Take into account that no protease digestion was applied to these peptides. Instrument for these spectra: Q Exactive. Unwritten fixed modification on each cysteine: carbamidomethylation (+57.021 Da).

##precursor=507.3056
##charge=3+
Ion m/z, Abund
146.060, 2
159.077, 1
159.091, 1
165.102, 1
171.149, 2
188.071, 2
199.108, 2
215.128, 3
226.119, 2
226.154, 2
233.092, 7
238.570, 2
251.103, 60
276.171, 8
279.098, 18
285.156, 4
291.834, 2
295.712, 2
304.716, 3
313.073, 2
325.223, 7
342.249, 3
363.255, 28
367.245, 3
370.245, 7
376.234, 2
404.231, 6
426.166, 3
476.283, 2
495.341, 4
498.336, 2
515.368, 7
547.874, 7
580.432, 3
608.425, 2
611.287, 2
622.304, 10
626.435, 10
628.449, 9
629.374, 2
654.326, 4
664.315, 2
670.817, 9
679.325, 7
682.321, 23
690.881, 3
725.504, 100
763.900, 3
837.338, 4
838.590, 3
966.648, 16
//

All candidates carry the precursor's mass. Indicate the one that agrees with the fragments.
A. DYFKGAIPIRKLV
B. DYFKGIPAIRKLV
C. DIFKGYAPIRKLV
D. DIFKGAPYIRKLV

A
Matches among the b and y ions: 11 for A, 7 for B, 4 for C and 2 for D.

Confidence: 99%
Annotated peaks:
251.103 a2
276.171 int. FK
279.098 b2
363.255 y6 2+
367.245 int. PIR
370.245 int. KGAI
404.231 int. FKGA
426.166 b3
495.341 int. PIRK
498.336 y4-NH3
515.368 y4
547.874 y10 2+
608.425 int. PIRKL
611.287 b5
628.449 y5
654.326 a6
664.315 b6-H2O
682.321 b6
725.504 y6
838.590 y7
966.648 y9